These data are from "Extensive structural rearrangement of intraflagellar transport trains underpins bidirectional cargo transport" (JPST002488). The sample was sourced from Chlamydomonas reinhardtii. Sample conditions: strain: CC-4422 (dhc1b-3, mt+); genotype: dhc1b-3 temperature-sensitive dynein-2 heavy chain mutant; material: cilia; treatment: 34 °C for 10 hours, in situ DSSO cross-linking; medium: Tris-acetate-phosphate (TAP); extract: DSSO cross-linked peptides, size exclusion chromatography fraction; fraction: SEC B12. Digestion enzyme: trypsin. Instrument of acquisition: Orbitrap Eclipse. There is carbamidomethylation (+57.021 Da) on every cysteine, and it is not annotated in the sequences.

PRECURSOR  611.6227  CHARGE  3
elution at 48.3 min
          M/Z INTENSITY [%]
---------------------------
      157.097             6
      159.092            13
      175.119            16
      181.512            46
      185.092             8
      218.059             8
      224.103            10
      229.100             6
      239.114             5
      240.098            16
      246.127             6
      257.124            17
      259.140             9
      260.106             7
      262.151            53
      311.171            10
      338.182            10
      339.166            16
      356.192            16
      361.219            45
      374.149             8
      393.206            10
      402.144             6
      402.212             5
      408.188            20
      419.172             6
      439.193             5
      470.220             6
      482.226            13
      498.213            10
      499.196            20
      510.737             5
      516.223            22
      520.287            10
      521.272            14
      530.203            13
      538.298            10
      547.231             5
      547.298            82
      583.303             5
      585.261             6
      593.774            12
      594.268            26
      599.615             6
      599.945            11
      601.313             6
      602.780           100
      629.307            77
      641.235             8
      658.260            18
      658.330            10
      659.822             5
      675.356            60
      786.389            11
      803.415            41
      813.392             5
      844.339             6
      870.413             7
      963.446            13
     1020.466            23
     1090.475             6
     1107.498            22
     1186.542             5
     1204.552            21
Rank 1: QQVCIPSGCQQWVSR, 99%
Mods: only the fixed ones
Chemical formula: C76H121N25O24S2
Monoisotopic mass: 1831.8458 Da
Error: +0.3 ppm
Share of listed intensity explained: 80%
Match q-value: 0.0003
Protein match: Uncharacterized protein (CHLRE_06g278176v5, A0A2K3DP17)
Protein's organism: Chlamydomonas reinhardtii
Neutral mass: 1831.846 Da
Ions assigned:
| m/z | ion |
|---|---|
| 175.119 | y1 +R |
| 262.151 | y2 +S |
| 361.219 | y3 +V |
| 547.298 | y4 +W |
| 675.356 | y5 +Q |
| 338.182 | y5²⁺ |
| 803.415 | y6 +Q |
| 402.212 | y6²⁺ |
| 963.446 | y7 +C |
| 482.226 | y7²⁺ |
| 1020.466 | y8 +G |
| 510.737 | y8²⁺ |
| 1107.498 | y9 +S |
| 1204.552 | y10 +P |
| 602.780 | y10²⁺ |
| 257.124 | b2 +QQ |
| 356.192 | b3 +V |
| 516.223 | b4 +C |
| 629.307 | b5 +I |
| 813.392 | b7 +PS |
| 870.413 | b8 +G |
| 658.330 | y5-NH3 |
| 786.389 | y6-NH3 |
| 393.206 | y6-H2O²⁺ |
| 1090.475 | y9-NH3 |
| 1186.542 | y10-H2O |
| 593.774 | y10-H2O²⁺ |
| 594.268 | y10-NH3²⁺ |
| 239.114 | b2-H2O |
| 240.098 | b2-NH3 |
| 339.166 | b3-NH3 |
| 498.213 | b4-H2O |
| 499.196 | b4-NH3 |
| 601.313 | a5 |
| 157.097 | internal PS-CO |
| 185.092 | internal PS |
| 218.059 | internal GC |
| 260.106 | internal VC |
| 402.144 | internal PSGC |
| 530.203 | internal PSGCQ |
| 658.260 | internal PSGCQQ |
| 159.092 | W immonium |